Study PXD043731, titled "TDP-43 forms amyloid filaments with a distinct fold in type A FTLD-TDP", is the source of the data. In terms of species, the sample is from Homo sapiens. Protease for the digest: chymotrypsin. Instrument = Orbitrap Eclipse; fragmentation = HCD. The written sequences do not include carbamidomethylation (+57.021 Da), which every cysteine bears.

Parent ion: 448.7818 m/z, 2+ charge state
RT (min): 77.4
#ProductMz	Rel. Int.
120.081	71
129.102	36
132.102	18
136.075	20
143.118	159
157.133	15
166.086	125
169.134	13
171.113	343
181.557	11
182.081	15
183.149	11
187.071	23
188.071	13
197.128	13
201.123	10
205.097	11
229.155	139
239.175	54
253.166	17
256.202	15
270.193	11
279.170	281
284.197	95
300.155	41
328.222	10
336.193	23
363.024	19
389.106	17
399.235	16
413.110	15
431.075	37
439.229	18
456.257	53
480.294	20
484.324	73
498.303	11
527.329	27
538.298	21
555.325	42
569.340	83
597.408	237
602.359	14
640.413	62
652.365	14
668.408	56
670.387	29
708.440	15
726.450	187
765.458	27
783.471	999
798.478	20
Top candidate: IGEIRVPL (prob. 99%)
Monoisotopic mass: 895.5491 Da
Explained intensity: 70%
Bonds covered: 7 of 7
Protein: Double C2-like domain-containing protein alpha (DOC2A, Q14183)
Residues: 191-198
Taxon: Homo sapiens
Neutral mass: 895.549 Da
Fragment annotation:
  132.102 y1
  143.118 a2
  169.134 internal VP-CO
  171.113 b2
  187.071 internal GE
  197.128 internal VP
  229.155 y2
  270.193 internal IR
  300.155 b3
  328.222 y3
  399.235 internal EIR
  456.257 internal GEIR
  484.324 y4
  498.303 internal EIRV
  569.340 b5
  597.408 y5
  640.413 a6
  668.408 b6
  708.440 y6-H2O
  726.450 y6
  765.458 b7
  783.471 y7